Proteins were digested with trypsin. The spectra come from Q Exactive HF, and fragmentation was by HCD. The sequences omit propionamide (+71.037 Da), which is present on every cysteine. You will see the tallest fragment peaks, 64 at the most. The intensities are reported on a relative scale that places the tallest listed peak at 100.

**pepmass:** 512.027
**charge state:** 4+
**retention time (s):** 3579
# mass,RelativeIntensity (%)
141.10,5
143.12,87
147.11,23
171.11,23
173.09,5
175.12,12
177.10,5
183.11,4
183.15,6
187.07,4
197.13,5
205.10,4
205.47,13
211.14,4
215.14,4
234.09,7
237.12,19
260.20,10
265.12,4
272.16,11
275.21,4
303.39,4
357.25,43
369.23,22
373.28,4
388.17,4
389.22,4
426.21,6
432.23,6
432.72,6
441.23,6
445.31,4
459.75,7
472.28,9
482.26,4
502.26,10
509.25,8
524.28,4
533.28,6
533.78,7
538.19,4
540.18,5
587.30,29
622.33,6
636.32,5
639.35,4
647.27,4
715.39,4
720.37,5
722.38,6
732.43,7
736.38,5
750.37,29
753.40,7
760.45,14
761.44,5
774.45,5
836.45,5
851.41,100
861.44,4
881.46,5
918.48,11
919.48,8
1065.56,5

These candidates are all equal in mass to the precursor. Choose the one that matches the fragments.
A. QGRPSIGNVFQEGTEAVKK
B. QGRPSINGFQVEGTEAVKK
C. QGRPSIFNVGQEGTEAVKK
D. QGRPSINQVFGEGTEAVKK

The answer is QGRPSINQVFGEGTEAVKK, option D. Counting the matched b and y ions gives 6 for A, 7 for B, 6 for C and 13 for D.

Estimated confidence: 0.99
Annotated peaks: 147.11 = y1, 275.21 = y2, 445.31 = y4, 732.43 = y7, 918.48 = y9, 459.75 = y9^2, 1065.56 = y10, 533.28 = y10^2, 639.35 = b6, 753.40 = b7, 881.46 = b8, 441.23 = b8^2, 736.38 = b14^2, 357.25 = y3-17, 524.28 = y10-18^2, 509.25 = b5-17, 622.33 = b6-17, 432.23 = b8-18^2, 432.72 = b8-17^2, 482.26 = b9-17^2, 533.78 = y10^2 iso1